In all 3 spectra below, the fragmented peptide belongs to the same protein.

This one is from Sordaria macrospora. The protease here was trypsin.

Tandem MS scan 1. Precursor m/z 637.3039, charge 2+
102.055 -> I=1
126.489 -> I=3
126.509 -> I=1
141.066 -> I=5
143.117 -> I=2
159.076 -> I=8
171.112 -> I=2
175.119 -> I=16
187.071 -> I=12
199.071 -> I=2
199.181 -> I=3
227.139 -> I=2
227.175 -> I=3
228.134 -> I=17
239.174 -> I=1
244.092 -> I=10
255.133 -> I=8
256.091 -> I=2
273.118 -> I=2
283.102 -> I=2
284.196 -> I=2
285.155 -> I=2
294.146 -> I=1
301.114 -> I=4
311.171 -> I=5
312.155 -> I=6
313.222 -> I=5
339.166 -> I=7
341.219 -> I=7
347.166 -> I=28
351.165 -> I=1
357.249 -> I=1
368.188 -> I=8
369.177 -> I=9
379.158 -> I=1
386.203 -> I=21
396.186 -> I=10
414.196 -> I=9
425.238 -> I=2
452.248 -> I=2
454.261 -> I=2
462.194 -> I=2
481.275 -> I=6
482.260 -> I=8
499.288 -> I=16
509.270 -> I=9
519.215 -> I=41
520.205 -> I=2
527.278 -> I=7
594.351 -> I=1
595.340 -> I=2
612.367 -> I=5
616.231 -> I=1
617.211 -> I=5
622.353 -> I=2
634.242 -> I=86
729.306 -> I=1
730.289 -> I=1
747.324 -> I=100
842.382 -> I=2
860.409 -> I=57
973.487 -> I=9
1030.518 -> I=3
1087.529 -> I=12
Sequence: GEGGLLLN[Deamidated]GDGDR - 99%
Explained peaks:
  175.119 y1
  347.166 y3
  462.194 y4
  519.215 y5
  634.242 y6
  747.324 y7
  860.409 y8
  973.487 y9
  1030.518 y10
  1087.529 y11
  187.071 b2
  244.092 b3
  301.114 b4
  414.196 b5
  527.278 b6
  273.118 y2-NH3
  616.231 y6-H2O
  617.211 y6-NH3
  283.102 b4-H2O
  396.186 b5-H2O
  509.270 b6-H2O
  622.353 b7-H2O
  159.076 a2
  386.203 a5
  499.288 a6
  143.117 GL-CO internal
  171.112 GL internal
  199.181 LL-CO internal
  227.175 LL internal
  228.134 GGL internal
  284.196 GLL internal
  341.219 GGLL internal
  102.055 E immonium

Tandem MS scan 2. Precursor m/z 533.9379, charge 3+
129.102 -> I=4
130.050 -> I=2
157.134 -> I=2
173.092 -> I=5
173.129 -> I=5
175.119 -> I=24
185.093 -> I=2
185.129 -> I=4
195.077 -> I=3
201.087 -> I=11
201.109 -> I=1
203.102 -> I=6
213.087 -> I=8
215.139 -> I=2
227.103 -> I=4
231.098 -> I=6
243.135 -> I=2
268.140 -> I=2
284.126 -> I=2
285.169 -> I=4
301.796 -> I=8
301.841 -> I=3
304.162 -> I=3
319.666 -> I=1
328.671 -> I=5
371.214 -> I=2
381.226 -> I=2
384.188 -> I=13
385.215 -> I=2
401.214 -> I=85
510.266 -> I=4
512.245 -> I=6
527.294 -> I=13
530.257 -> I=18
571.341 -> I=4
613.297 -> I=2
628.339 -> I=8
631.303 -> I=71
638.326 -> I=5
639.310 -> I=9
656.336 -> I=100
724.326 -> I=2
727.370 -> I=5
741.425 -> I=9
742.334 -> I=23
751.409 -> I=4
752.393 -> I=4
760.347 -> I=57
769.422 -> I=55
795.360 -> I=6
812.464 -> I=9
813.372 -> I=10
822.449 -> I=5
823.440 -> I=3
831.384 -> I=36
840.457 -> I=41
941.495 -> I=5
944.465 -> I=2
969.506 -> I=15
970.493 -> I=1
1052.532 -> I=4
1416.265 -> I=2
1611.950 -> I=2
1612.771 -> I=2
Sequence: QRLEELAETEPER - 99%
Explained peaks:
  175.119 y1
  304.162 y2
  401.214 y3
  201.109 y3^2
  530.257 y4
  631.303 y5
  760.347 y6
  831.384 y7
  944.465 y8
  285.169 b2
  527.294 b4
  656.336 b5
  328.671 b5^2
  769.422 b6
  385.215 b6^2
  840.457 b7
  969.506 b8
  384.188 y3-NH3
  512.245 y4-H2O
  613.297 y5-H2O
  742.334 y6-H2O
  813.372 y7-H2O
  727.370 y12-H2O^2
  268.140 b2-NH3
  381.226 b3-NH3
  510.266 b4-NH3
  638.326 b5-H2O
  639.310 b5-NH3
  319.666 b5-H2O^2
  751.409 b6-H2O
  752.393 b6-NH3
  822.449 b7-H2O
  823.440 b7-NH3
  1052.532 b9-H2O
  628.339 a5
  741.425 a6
  812.464 a7
  157.134 LA-CO internal
  173.092 AE-CO internal
  185.129 LA internal
  201.087 AE internal
  203.102 ET-CO internal
  213.087 ET-H2O internal
  215.139 LE-CO internal
  227.103 EP internal
  231.098 ET internal
  243.135 LE internal

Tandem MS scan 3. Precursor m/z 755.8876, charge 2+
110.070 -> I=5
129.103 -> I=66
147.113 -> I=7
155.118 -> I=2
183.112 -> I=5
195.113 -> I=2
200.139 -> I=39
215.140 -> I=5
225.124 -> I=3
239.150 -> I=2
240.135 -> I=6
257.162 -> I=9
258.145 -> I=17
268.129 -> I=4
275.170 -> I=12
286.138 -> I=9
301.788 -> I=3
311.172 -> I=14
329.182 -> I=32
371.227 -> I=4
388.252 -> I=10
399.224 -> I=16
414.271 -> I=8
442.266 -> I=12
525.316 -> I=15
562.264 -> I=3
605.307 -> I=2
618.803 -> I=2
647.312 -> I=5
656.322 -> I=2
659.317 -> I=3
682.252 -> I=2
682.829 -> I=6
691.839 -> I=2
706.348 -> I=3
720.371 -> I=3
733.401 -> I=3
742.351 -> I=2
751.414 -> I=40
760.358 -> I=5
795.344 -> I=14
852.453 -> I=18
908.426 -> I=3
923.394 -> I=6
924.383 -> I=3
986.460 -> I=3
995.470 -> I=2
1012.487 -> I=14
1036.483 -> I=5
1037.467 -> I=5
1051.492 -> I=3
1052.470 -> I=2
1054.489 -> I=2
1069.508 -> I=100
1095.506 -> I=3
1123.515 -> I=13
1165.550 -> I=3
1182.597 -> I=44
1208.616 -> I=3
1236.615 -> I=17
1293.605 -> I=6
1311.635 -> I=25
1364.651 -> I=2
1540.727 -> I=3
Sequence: AKEIGC[Carbamidomethyl]TPEHLQK - 99%
Explained peaks:
  147.113 y1
  275.170 y2
  388.252 y3
  525.316 y4
  751.414 y6
  852.453 y7
  1012.487 y8
  1069.508 y9
  1182.597 y10
  1311.635 y11
  656.322 y11^2
  720.371 y12^2
  200.139 b2
  329.182 b3
  442.266 b4
  659.317 b6
  760.358 b7
  986.460 b9
  1123.515 b10
  562.264 b10^2
  1236.615 b11
  618.803 b11^2
  1364.651 b12
  682.829 b12^2
  129.103 y1-H2O
  257.162 y2-H2O
  258.145 y2-NH3
  371.227 y3-NH3
  733.401 y6-H2O
  995.470 y8-NH3
  1051.492 y9-H2O
  1052.470 y9-NH3
  1165.550 y10-NH3
  1293.605 y11-H2O
  647.312 y11-H2O^2
  183.112 b2-NH3
  311.172 b3-H2O
  742.351 b7-H2O
  414.271 a4
  605.307 PEHLQ internal
  110.070 H immonium

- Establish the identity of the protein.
  fumarate reductase (NADH) (SMACR_05782, A0A8S8ZKZ3).

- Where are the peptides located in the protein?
  QRLEELAETEPER (140-152), GEGGLLLNGDGDR (272-284), AKEIGCTPEHLQK (344-356).

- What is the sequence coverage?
  39 of 615 amino acid residues (6%).